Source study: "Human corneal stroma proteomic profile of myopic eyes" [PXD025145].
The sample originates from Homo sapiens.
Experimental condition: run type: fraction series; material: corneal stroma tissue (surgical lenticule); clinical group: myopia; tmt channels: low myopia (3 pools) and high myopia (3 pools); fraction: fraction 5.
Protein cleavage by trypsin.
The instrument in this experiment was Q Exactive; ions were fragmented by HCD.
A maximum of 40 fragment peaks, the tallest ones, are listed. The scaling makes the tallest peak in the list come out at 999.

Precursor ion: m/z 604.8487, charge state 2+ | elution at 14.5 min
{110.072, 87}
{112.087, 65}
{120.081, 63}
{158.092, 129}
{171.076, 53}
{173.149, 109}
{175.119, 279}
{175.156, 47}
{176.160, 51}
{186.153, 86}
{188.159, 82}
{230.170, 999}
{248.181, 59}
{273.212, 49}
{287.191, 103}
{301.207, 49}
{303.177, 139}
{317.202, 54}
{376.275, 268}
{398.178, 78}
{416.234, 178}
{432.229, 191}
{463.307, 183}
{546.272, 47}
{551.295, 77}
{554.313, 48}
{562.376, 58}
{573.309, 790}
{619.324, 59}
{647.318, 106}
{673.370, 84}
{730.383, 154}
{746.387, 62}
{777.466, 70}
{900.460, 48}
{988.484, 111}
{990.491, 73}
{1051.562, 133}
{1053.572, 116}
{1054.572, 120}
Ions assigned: {"376.275": "y(1) +K[TMT6plex]", "463.307": "y(2) +S", "562.376": "y(3) +V", "777.466": "y(5) +NT", "317.202": "b(1) +[TMT6plex]-S", "432.229": "b(2) +D", "546.272": "b(3) +N", "647.318": "b(4) +T", "746.387": "b(5) +V", "619.324": "a(4)", "230.170": "intact tag"}
Call: [TMT6plex]-SDNTVSK[TMT6plex]
ID confidence: confident, 99%
Other contenders: none found
Mods: a TMT 6/10/11-plex tag on the N-terminus and a TMT 6/10/11-plex tag on K7 | Formula: C45[13C]8H91N11[15N]2O18 | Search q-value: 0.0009 | Neutral mass: 1207.683 Da | Stretches of unproven order: none